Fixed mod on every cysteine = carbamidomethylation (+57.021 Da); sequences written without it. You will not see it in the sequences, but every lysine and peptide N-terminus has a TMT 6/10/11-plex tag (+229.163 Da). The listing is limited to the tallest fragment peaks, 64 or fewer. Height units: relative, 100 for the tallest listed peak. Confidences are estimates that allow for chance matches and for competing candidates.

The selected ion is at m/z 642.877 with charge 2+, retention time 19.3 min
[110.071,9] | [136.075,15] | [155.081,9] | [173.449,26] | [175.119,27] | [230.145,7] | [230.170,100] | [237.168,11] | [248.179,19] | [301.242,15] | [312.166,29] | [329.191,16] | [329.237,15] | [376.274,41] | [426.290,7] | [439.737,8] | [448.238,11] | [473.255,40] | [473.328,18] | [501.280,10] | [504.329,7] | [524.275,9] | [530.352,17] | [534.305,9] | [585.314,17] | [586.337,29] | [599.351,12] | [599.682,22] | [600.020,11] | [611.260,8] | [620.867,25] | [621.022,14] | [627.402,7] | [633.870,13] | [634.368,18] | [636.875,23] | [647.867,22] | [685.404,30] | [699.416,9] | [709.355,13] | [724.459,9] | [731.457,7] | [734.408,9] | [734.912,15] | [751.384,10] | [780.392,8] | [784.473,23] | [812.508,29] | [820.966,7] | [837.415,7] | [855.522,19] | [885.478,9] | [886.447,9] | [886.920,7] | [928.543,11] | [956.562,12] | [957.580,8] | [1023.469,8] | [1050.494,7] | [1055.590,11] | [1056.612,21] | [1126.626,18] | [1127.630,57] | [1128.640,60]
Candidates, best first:
- GADIVVATPGR (99%)
Elemental formula: C53[13C]4H98N15[15N]O17; Calculated mass: 1283.7400 Da; Share of listed intensity explained: 36%; Backbone bonds with an ion: 7 of 10; Precursor neutral mass: 1283.739 Da
Ion assignments: 175.119 [y1], 329.191 [y3], 501.280 [y5], 699.416 [y7], 812.508 [y8], 473.255 [b3], 586.337 [b4], 685.404 [b5], 784.473 [b6], 855.522 [b7], 956.562 [b8], 312.166 [y3-NH3], 633.870 [p-H2O++], 634.368 [p-NH3++], 230.170 [intact tag]

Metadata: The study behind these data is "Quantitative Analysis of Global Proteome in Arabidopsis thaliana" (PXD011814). Sample origin: Arabidopsis thaliana. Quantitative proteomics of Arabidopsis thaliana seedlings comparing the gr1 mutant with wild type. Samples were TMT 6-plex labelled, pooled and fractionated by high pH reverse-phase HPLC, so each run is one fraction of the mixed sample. Recorded for this sample: material: seedling. Peptides were generated by digestion with trypsin. Acquisition: HCD on Q Exactive.